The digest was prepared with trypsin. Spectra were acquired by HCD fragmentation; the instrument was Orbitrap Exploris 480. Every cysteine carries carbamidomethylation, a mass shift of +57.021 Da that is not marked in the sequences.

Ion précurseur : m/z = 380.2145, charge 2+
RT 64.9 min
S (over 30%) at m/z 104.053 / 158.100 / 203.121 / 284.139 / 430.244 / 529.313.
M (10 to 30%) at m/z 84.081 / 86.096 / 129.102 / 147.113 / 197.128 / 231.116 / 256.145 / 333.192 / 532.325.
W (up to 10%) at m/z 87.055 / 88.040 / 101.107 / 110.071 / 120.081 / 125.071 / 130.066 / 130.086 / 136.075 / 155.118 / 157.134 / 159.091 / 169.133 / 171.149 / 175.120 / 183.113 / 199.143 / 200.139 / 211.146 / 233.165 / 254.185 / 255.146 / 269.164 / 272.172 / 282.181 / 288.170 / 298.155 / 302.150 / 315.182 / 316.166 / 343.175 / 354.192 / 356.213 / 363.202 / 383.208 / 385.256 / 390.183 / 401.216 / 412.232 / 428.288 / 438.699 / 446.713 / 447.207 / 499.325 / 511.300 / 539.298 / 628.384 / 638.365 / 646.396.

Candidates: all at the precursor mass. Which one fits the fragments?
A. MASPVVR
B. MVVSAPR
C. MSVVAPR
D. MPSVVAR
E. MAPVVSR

Choose B, MVVSAPR.

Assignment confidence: strong, 95%
Assigned peaks:
| m/z | ion |
|---|---|
| 203.121 | a2 |
| 430.244 | y4 |
| 104.053 | M immonium |
| 529.313 | y5 |
| 231.116 | b2 |
| 628.384 | y6 |
| 171.149 | internal-VV-CO |
| 255.146 | y2-NH3 |
| 272.172 | y2 |
| 511.300 | y5-H2O |
| 199.143 | internal-VV |
| 412.232 | y4-H2O |
| 175.120 | y1 |